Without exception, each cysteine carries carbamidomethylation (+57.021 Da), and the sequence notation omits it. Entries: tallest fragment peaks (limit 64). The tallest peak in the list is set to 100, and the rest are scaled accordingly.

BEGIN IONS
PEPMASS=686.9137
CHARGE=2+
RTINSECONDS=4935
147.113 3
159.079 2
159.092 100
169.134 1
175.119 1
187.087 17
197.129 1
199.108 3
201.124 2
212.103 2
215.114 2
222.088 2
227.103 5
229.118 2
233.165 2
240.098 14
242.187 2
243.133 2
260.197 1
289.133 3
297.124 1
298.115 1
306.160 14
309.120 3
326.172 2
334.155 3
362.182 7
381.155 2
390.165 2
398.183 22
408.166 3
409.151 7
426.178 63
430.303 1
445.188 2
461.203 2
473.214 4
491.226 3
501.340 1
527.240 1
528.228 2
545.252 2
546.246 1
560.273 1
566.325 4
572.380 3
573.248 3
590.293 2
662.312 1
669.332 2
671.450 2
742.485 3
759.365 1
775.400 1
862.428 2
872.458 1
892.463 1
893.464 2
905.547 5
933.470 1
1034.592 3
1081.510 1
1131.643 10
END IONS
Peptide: LKPEYAVAAGLLK [0.90]
Modifications: none
Theoretical neutral mass: 1371.8126 Da
Precursor mass error: +0.2 ppm
Backbone bonds with an ion: 10 of 12
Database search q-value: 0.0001
From protein: Protein disulfide-isomerase (erp57, Q587N3)
Neutral mass: 1371.813 Da
Residues whose order the peaks leave open: L1-K2, G10-L11
Assignments:
1131.643	y11+
905.547	y9+
566.325	y11++
147.113	y1+
742.485	y8+
572.380	y6+
1034.592	y10+
242.187	b2+
671.450	y7+
501.340	y5+
260.197	y2+
430.303	y4+

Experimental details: Sample from Bombyx mori. Sample details: material: whole animal; time: egg, freshly laid (white); stage: egg. The peptides result from digestion with trypsin. Fragmentation: HCD; instrument: Orbitrap Exploris 480.